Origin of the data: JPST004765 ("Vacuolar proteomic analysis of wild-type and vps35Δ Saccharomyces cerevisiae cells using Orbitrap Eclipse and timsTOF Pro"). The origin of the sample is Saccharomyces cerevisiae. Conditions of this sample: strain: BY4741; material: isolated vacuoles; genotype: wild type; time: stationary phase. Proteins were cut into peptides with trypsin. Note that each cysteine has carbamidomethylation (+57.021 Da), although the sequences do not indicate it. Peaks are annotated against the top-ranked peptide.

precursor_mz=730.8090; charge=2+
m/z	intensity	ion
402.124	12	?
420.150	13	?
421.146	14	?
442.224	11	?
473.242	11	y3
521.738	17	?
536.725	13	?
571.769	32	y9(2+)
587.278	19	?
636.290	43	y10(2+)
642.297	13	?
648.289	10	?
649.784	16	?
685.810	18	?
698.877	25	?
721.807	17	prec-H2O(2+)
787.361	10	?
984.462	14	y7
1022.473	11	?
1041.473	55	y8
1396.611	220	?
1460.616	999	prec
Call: [Acetyl]-M[Oxidation]ETGPHYNYYK
Probability: 90%
Mods: acetylation on the N-terminus and oxidation on M1
Mass error: -3.0 ppm
Backbone bonds with an ion: 5 of 10
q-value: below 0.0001
Source protein: Arginase (CAR1, P00812)
Location: 1-11
Organism: Saccharomyces cerevisiae
Order taken from the database: P5-N8, Y9-K11